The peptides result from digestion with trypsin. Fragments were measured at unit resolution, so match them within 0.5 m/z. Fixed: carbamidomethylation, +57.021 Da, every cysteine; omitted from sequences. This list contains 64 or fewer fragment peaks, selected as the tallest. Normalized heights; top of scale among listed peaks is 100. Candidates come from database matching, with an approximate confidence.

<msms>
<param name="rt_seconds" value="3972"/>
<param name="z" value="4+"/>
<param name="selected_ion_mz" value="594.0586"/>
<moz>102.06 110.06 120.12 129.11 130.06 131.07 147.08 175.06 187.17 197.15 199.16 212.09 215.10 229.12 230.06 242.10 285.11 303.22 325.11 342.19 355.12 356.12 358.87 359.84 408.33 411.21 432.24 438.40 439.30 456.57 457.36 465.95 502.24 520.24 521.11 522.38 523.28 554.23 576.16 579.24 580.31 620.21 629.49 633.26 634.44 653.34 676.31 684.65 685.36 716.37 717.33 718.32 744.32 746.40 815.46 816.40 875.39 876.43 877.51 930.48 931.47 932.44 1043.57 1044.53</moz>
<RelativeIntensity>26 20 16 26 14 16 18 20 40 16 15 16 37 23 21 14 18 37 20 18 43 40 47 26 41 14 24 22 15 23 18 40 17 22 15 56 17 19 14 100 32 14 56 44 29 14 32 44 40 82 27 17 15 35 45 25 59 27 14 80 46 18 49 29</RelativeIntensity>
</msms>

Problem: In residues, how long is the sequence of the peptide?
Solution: 19 residues.

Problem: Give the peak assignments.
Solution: y1 +R at 175.06; y2 +Q at 303.22; y3 +E at 432.24; y4 +F at 579.24; y5 +H at 716.37; y5 2+ at 358.87; y6 +V at 815.46; y6 2+ at 408.33; y7 +D at 930.48; y7 2+ at 465.95; y8 +I at 1043.57; y8 2+ at 522.38; y10 2+ +TL at 629.49; b4 at 520.24; b5 +L at 633.26; b6 +L at 746.40; b7 +E at 875.39; b7 2+ at 438.40; b4-H2O at 502.24; Imm-H at 110.06; Imm-F at 120.12; y4 isotope at 580.31; y5 isotope at 717.33; y6 isotope at 816.40; b7 isotope at 876.43; y7 isotope at 931.47; y8 isotope at 1044.53

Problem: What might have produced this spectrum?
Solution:
#1 M[+15.9949]EKDLLELQTLIDVHFEQR (0.99)

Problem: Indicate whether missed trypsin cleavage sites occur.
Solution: The missed-cleavage count is 1, with no cut after K3.

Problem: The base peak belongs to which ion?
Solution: m/z: 579.24 | Ion: y4 | Description: the last 4 residues (FEQR), charge 1+

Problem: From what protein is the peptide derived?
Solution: Troponin T, slow skeletal muscle (Tnnt1, O88346), residues 71 to 89.